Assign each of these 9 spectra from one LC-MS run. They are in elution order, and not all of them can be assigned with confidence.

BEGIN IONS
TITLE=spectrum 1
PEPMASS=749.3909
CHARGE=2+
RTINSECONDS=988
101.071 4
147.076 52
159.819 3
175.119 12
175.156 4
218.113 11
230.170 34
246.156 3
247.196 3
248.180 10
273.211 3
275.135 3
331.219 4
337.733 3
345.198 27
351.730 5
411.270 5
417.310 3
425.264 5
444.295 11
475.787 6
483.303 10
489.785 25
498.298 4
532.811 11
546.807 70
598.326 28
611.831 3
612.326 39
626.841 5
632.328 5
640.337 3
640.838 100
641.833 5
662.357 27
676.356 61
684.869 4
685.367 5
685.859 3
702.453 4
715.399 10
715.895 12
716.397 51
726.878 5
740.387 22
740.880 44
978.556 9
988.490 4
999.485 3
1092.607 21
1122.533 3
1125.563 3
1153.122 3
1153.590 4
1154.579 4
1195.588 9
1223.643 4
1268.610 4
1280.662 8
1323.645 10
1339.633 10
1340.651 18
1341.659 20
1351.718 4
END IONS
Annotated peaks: {"y1 +Q": 147.08, "y2 +A": 218.11, "y3 +G": 275.14, "y8": 1153.59, "b1 +[TMT6plex]-D": 345.20, "b2 +K[TMT6plex]": 702.45, "b4 +FE": 978.56, "b4++": 489.79, "b5 +N": 1092.61, "b5++": 546.81, "b6 +M": 1223.64, "b6++": 612.33, "b7 +G": 1280.66, "b7++": 640.84, "b8++ +A": 676.36, "b7-NH3++": 632.33, "precursor-H2O++": 740.39, "precursor-NH3++": 740.88, "Q immonium": 101.07, "intact tag": 230.17}
Proposed sequence: [TMT6plex]-DK[TMT6plex]FENMGAQ
Estimated probability: 99%
PTMs: a TMT 6/10/11-plex tag on the N-terminus and a TMT 6/10/11-plex tag on K2 | Formula: C59[13C]8H106N14[15N]2O20S | Theoretical neutral mass: 1496.7699 Da

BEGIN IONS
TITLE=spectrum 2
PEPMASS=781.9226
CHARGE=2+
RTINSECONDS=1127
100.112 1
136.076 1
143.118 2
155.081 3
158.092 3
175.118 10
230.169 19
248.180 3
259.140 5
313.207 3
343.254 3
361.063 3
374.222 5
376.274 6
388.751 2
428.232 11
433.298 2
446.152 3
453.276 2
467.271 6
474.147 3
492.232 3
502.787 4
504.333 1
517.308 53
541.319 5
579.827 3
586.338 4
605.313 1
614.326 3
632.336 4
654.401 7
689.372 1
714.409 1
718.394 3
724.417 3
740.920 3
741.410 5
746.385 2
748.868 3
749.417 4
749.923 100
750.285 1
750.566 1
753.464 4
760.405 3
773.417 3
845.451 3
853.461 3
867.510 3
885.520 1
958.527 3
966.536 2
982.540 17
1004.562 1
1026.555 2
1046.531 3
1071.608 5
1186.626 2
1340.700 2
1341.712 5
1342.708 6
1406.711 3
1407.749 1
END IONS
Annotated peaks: {"y1 +R": 175.12, "y5": 517.31, "y6 +N[Deamidated]": 632.34, "y7 +N": 746.39, "y8 +V": 845.45, "y9 +L": 958.53, "y10 +I": 1071.61, "y11 +D": 1186.63, "b2 +[TMT6plex]-M[Oxidation]D": 492.23, "b3 +I": 605.31, "b4 +L": 718.39, "b7 +VNN[Deamidated]": 1046.53, "y1-NH3": 158.09, "y2-NH3": 259.14, "y6-H2O": 614.33, "b2-CH4SO": 428.23, "b3-CH4SO": 541.32, "b4-CH4SO": 654.40, "b5-CH4SO": 753.46, "b6-CH4SO": 867.51, "b7-CH4SO": 982.54, "precursor-CH4SO++": 749.92, "precursor-NH3++": 773.42, "intact tag": 230.17}
Proposed sequence: [TMT6plex]-M[Oxidation]DILVNN[Deamidated]AGITR
Estimated probability: 98%
PTMs: a TMT 6/10/11-plex tag on the N-terminus, oxidation on M1 and deamidation on N7 | Formula: C63[13C]4H116N17[15N]O22S | Theoretical neutral mass: 1561.8337 Da

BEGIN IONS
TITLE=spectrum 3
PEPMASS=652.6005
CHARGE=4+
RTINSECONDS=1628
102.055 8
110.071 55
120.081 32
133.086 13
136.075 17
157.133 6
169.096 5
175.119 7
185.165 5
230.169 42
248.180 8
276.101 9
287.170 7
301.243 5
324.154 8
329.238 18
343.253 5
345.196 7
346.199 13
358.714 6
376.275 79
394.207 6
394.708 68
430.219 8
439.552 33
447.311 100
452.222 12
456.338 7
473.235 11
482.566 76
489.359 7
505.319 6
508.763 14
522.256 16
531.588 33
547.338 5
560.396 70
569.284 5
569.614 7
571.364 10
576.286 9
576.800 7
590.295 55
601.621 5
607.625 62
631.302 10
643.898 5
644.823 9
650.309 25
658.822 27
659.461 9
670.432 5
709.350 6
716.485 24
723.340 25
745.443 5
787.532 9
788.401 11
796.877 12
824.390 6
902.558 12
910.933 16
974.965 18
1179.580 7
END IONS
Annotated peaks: {"y1 +K[TMT6plex]": 376.28, "y2 +A": 447.31, "y3 +I": 560.40, "y4 +V": 659.46, "y5 +G": 716.49, "b5": 788.40, "b5++": 394.71, "b6++ +D": 452.22, "b7++ +L": 508.76, "b8 +Y": 1179.58, "b8++": 590.30, "b9++ +H": 658.82, "b9+++": 439.55, "b10++ +E": 723.34, "b10+++": 482.57, "b11++ +F": 796.88, "b11+++": 531.59, "b12+++ +L": 569.28, "b13++ +D": 910.93, "b13+++": 607.63, "b14+++ +A": 631.30, "b15++ +G": 974.97, "b15+++": 650.31, "E immonium": 102.06, "H immonium": 110.07, "F immonium": 120.08, "Y immonium": 136.08, "intact tag": 230.17, "b12+++ iso1": 569.61}
Proposed sequence: [TMT6plex]-TREGN[Deamidated]DLYHEFLDAGVIAK[TMT6plex]
Estimated probability: 95%
PTMs: a TMT 6/10/11-plex tag on the N-terminus, deamidation on N5 and a TMT 6/10/11-plex tag on K19 | Formula: C111[13C]8H185N27[15N]2O36 | Theoretical neutral mass: 2606.3746 Da | From protein: ATP synthase subunit beta (atpD, A0A3T1CKB5) | Location: 192-210

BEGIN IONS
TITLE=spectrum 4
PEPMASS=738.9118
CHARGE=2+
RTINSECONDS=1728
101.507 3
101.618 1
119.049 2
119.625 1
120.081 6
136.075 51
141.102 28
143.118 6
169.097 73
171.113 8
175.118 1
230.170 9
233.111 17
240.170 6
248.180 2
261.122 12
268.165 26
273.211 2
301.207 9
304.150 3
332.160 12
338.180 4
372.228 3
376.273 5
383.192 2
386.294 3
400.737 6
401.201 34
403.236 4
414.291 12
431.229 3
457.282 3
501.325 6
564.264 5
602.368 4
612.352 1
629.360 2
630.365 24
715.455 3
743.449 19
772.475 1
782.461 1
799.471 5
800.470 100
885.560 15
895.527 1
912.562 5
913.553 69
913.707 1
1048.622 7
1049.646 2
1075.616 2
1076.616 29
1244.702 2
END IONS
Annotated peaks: {"y2 +VD": 233.11, "y3 +A": 304.15, "y4 +P": 401.20, "y5 +Y": 564.26, "b1 +[TMT6plex]-A": 301.21, "b2 +I": 414.29, "b3 +S": 501.33, "b4 +E": 630.37, "b5 +L": 743.45, "b6 +G": 800.47, "b7 +I": 913.55, "b8 +Y": 1076.62, "b10 +PA": 1244.70, "y4-H2O": 383.19, "b4-H2O": 612.35, "b6-H2O": 782.46, "a1": 273.21, "a2": 386.29, "a4": 602.37, "a5": 715.46, "a6": 772.48, "a7": 885.56, "a8": 1048.62, "internal-PA-CO": 141.10, "internal-LG-CO": 143.12, "internal-PA": 169.10, "internal-LG": 171.11, "internal-YP": 261.12, "internal-PAV": 268.17, "internal-YPA": 332.16, "internal-GIYP": 431.23, "Y immonium": 136.08, "intact tag": 230.17}
Proposed sequence: [TMT6plex]-AISELGIYPAVD
Estimated probability: 99%
PTMs: a TMT 6/10/11-plex tag on the N-terminus | Formula: C65[13C]4H110N13[15N]O21 | Theoretical neutral mass: 1475.8075 Da | From protein: ATP synthase subunit beta (atpD, A0A3T1CKB5) | Location: 346-357

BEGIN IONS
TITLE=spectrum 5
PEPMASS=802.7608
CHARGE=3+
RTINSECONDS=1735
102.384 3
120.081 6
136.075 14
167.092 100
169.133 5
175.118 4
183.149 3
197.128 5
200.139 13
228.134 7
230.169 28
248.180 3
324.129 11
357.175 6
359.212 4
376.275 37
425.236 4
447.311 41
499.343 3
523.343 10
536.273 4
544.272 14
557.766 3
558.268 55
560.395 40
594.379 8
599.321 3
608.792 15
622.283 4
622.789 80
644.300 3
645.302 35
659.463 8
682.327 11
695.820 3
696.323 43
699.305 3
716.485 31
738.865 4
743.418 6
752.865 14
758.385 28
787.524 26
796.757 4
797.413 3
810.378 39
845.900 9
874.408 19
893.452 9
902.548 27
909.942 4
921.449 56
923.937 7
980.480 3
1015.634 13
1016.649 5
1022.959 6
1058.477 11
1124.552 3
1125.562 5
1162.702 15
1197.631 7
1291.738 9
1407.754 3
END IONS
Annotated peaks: {"y1 +K[TMT6plex]": 376.28, "y2 +A": 447.31, "y3 +I": 560.40, "y4 +V": 659.46, "y5 +G": 716.49, "y6 +A": 787.52, "y7 +D": 902.55, "y8 +L": 1015.63, "y9 +F": 1162.70, "y10 +E": 1291.74, "y11++ +H[Carbamidomethyl]": 743.42, "b1 +[TMT6plex]-E": 359.21, "b4 +GND": 645.30, "b5 +L": 758.39, "b6 +Y": 921.45, "b7++ +H[Carbamidomethyl]": 558.27, "b8++ +E": 622.79, "b9++ +F": 696.32, "b10++ +L": 752.87, "b11++ +D": 810.38, "b12++ +A": 845.90, "b13++ +G": 874.41, "b14++ +V": 923.94, "b15++ +I": 980.48, "a6": 893.45, "precursor-H2O+++": 796.76, "internal-AGV": 228.13, "internal-H[Carbamidomethyl]E": 324.13, "internal-LDAG": 357.18, "F immonium": 120.08, "Y immonium": 136.08, "intact tag": 230.17}
Proposed sequence: [TMT6plex]-EGNDLYH[Carbamidomethyl]EFLDAGVIAK[TMT6plex]
Estimated probability: 90%
PTMs: a TMT 6/10/11-plex tag on the N-terminus, carbamidomethylation on H7 and a TMT 6/10/11-plex tag on K17 | Formula: C103[13C]8H170N24[15N]2O33 | Theoretical neutral mass: 2405.2633 Da | From protein: ATP synthase subunit beta (atpD, A0A3T1CKB5) | Location: 194-210

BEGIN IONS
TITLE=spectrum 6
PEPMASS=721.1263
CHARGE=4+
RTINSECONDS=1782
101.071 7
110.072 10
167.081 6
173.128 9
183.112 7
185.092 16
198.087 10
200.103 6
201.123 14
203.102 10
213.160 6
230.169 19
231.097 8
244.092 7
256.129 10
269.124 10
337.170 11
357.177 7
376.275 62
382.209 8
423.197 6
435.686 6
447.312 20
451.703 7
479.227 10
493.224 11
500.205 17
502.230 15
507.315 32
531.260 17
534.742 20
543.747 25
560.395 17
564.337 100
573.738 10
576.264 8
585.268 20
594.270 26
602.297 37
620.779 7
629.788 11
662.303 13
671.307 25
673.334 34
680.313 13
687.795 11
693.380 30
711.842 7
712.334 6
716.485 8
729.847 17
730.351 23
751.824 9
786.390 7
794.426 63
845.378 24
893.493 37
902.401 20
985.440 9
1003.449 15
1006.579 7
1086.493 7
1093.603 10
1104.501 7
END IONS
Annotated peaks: {"y1 +K[TMT6plex]": 376.28, "y2 +M": 507.32, "y3 +G": 564.34, "y4 +E": 693.38, "y5 +T": 794.43, "y6 +V": 893.49, "y7 +I": 1006.58, "y8 +S": 1093.60, "b3 +[TMT6plex]-AN[Deamidated]D": 531.26, "b4 +A": 602.30, "b5 +A": 673.33, "b6 +G": 730.35, "b7 +D": 845.38, "b8 +G": 902.40, "b9 +T": 1003.45, "b10 +T": 1104.50, "b4-NH3": 585.27, "b9-H2O": 985.44, "b10-H2O": 1086.49, "internal-TV-CO": 173.13, "internal-TV-H2O": 183.11, "internal-TT-H2O": 185.09, "internal-AQ": 200.10, "internal-TV": 201.12, "internal-TT": 203.10, "internal-VL": 213.16, "internal-TE": 231.10, "internal-AGD": 244.09, "Q immonium": 101.07, "intact tag": 230.17}
Proposed sequence: [TMT6plex]-AN[Deamidated]DAAGDGTTTATVLAQSIVTEGMK[TMT6plex]
Estimated probability: 95%
PTMs: a TMT 6/10/11-plex tag on the N-terminus, deamidation on N2 and a TMT 6/10/11-plex tag on K25 | Formula: C115[13C]8H207N29[15N]2O45S | Theoretical neutral mass: 2880.4792 Da

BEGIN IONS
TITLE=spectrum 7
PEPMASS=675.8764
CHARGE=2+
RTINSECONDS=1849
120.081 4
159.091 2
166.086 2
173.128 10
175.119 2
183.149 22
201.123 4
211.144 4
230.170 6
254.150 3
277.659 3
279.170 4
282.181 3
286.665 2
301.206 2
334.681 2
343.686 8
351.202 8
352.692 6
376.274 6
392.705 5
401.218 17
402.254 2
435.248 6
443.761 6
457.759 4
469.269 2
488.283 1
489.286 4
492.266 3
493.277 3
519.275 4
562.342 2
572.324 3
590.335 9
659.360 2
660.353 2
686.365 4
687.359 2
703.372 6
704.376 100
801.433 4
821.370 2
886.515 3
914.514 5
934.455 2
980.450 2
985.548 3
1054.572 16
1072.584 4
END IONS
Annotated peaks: {"y1 +F": 166.09, "y2 +I": 279.17, "b1 +[TMT6plex]-A": 301.21, "b2 +T": 402.25, "b3 +S": 489.29, "b4 +T": 590.34, "b5 +N": 704.38, "b6 +P": 801.43, "b7 +I": 914.51, "b8 +A": 985.55, "b9 +S": 1072.58, "b4-H2O": 572.32, "b5-H2O": 686.37, "b9-H2O": 1054.57, "a4": 562.34, "a7": 886.52, "internal-SI-CO": 173.13, "internal-PI-CO": 183.15, "internal-SI": 201.12, "internal-PI": 211.14, "internal-PIA": 282.18, "F immonium": 120.08, "intact tag": 230.17}
Proposed sequence: [TMT6plex]-ATSTNPIASIF
Estimated probability: 99%
PTMs: a TMT 6/10/11-plex tag on the N-terminus | Formula: C58[13C]4H100N13[15N]O19 | Theoretical neutral mass: 1349.7394 Da

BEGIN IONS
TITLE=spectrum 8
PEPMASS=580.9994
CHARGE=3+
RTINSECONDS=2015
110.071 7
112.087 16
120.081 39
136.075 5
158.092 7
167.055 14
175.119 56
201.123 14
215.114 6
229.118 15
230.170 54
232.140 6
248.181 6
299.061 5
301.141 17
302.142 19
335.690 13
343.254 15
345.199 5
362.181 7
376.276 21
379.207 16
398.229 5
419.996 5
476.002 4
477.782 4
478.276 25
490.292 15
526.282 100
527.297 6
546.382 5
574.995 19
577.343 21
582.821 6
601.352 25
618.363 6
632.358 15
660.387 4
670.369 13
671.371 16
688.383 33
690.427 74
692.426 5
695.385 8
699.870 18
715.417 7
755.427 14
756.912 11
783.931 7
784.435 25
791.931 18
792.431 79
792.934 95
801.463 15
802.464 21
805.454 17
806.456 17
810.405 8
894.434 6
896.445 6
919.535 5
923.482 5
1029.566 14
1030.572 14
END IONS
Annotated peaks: {"y1 +R": 175.12, "y2 +G": 232.14, "y3 +F": 379.21, "y4 +V": 478.28, "y5 +V": 577.34, "y6 +L": 690.43, "y13++": 699.87, "b1 +[TMT6plex]-L": 343.25, "b4 +GSN": 601.35, "b5 +S": 688.38, "b6 +L": 801.46, "y1-NH3": 158.09, "y2-NH3": 215.11, "y3-NH3": 362.18, "y7-NH3": 810.41, "b5-H2O": 670.37, "b6-NH3": 784.44, "a5": 660.39, "precursor-H2O+++": 575.00, "R-NH3 immonium": 112.09, "F immonium": 120.08, "intact tag": 230.17}
Proposed sequence: [TMT6plex]-LGSNSLIDLVVFGR and a sodium ion in place of a proton (+21.982 Da), position not fixed by the fragments
Estimated probability: 90%
From protein: Succinate dehydrogenase flavoprotein subunit (sdhA, A0A222EU96) | Location: 417-430

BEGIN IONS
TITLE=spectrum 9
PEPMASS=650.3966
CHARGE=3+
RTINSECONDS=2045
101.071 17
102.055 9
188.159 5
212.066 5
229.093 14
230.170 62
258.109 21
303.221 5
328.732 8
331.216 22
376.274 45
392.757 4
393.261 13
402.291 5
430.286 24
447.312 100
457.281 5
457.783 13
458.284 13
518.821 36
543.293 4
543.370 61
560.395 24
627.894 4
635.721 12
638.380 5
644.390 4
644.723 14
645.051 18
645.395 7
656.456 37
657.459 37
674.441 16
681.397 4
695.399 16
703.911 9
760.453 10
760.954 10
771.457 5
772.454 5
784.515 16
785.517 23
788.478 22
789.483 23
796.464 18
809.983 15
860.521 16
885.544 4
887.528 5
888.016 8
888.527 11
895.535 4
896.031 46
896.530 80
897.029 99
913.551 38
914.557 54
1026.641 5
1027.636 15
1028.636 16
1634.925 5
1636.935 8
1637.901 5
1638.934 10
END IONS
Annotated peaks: no ion series assigned
Proposed sequence: no peptide assigned

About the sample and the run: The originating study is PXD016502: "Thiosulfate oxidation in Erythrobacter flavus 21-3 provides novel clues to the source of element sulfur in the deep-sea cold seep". The sample was obtained from Qipengyuania flava. Peptides were produced with trypsin as the protease. Run on Q Exactive Plus, fragmented with HCD.